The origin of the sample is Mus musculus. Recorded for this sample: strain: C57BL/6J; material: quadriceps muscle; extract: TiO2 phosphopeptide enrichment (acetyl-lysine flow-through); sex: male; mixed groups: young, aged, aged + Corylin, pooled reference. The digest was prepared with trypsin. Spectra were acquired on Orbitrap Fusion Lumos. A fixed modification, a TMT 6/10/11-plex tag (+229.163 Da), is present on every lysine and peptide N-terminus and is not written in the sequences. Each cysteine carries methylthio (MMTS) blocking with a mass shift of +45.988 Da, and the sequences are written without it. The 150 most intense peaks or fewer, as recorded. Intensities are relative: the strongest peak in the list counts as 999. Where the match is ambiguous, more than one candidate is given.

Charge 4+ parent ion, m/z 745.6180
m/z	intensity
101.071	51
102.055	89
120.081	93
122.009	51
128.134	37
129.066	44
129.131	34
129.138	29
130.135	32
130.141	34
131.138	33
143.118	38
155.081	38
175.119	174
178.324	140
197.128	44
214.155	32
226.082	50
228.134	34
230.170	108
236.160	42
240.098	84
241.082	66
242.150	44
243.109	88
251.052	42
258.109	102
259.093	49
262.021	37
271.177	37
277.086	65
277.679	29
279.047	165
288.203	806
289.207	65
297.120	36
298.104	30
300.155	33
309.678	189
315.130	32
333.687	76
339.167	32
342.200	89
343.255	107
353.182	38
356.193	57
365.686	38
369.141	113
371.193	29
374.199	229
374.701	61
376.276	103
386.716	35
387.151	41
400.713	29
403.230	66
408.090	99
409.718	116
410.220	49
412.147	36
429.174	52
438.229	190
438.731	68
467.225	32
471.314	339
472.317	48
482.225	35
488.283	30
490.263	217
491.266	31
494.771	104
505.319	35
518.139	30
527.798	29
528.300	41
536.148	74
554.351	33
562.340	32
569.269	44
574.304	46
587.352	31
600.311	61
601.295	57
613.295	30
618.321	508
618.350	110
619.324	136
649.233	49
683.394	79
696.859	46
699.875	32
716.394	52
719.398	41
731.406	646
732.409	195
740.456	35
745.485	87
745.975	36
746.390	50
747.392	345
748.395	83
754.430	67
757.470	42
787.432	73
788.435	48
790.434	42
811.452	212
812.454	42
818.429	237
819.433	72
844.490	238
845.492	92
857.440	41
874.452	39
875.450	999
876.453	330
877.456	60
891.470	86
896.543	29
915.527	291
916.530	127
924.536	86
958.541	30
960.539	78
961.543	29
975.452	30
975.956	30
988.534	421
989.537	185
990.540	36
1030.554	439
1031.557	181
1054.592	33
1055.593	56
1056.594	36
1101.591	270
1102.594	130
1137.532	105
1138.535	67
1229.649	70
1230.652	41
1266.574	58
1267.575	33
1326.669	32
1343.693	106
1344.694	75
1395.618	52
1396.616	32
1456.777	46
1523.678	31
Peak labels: 175.119 y1 +R, 288.203 y2 +I, 403.230 y3 +D, 490.263 y4 +S, 618.321 y5 +Q, 731.406 y6 +L, 844.490 y7 +L, 915.527 y8 +A, 1030.554 y9 +D, 1101.591 y10 +A, 1229.649 y11 +Q, 1343.693 y12 +N, 1456.777 y13 +L, 857.440 y15++ +EQ, 343.255 b1 +L, 471.314 b2 +Q, 618.350 b3 +M(ox), 747.392 b4 +E, 818.429 b5 +A, 875.450 b6 +G, 988.534 b7 +L, 1137.532 b8 +C, 1266.574 b9 +E, 1395.618 b10 +E, 1523.678 b11 +Q, 271.177 y2-NH3, 600.311 y5-H2O, 601.295 y5-NH3, 1326.669 y12-NH3, 554.351 b3-CH4SO, 683.394 b4-CH4SO, 754.430 b5-CH4SO, 811.452 b6-CH4SO, 924.536 b7-CH4SO, 719.398 a4, 790.434 a5, 960.539 a7, 129.066 int AG, 214.155 int QL-CO, 228.134 int LN, 240.098 int EQ-H2O, 241.082 int EE-H2O, 242.150 int QL, 243.109 int NQ, 251.052 int CE-CO, 258.109 int EQ, 259.093 int EE, 277.086 int M(ox)E, 279.047 int CE, 300.155 int DAL, 315.130 int QAD, 353.182 int EQL-H2O, 356.193 int QLN, 369.141 int EEQ-H2O, 371.193 int EQL, 387.151 int EEQ, 408.090 int CEE, 429.174 int NQAD, 536.148 int CEEQ, 101.071 immonium Q, 102.055 immonium E, 230.170 cleaved tag, 128.134 tag reporter, 129.131 tag reporter, 129.138 tag reporter, 130.135 tag reporter, 130.141 tag reporter, 131.138 tag reporter, 289.207 y2 isotope, 472.317 b2 isotope, 491.266 y4 isotope, 619.324 y5 isotope, 732.409 y6 isotope, 748.395 b4 isotope, 812.454 b6-CH4SO isotope, 819.433 b5 isotope, 845.492 y7 isotope, 876.453 b6 isotope, 877.456 b6 2nd isotope, 916.530 y8 isotope, 961.543 a7 isotope, 989.537 b7 isotope, 990.540 b7 2nd isotope, 1031.557 y9 isotope, 1102.594 y10 isotope, 1138.535 b8 isotope, 1230.652 y11 isotope, 1267.575 b9 isotope, 1344.694 y12 isotope, 1396.616 b10 isotope
First choice: LQM(ox)EAGLCEEQLNQADALLQSDIR
Estimated confidence: almost certain, 99%
Elemental formula: C120[13C]4H208N33[15N]O44S3
Calculated mass: 2978.4350 Da
Precursor error: +2.6 ppm
Bonds covered: 23 of 23
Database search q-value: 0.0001
Protein: Plectin (Plec, Q9QXS1)
Position in protein: 549-572
Measured neutral mass: 2978.443 Da